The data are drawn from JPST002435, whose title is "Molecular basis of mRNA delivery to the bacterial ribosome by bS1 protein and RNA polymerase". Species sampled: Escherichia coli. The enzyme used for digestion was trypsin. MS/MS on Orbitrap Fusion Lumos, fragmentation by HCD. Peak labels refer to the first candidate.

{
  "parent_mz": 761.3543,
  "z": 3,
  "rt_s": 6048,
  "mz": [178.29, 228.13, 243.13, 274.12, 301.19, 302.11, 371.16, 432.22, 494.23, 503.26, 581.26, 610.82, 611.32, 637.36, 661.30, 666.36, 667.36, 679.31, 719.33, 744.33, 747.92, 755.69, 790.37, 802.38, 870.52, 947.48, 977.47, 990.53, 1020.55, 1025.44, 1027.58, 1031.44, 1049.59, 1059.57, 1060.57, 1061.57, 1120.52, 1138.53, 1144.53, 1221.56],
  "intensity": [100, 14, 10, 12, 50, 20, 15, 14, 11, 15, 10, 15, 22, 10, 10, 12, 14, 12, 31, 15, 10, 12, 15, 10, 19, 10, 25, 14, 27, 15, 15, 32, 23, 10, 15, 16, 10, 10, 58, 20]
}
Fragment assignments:
432.22	y4
503.26	y5 +A
719.33	y7 +SE
790.37	y8 +A
1031.44	y11 +N(-17.03)GS
1144.53	y12 +I
802.38	y16^2
302.11	b2 +DW
679.31	b5 +YTL
1025.44	b8 +MNT
1138.53	b9 +I
661.30	b5-H2O
1120.52	b9-H2O
274.12	a2
Match: DWYTLMNTIIN(-17.03)GSASEADAAR (confidence 40%)
Measured neutral mass: 2281.041 Da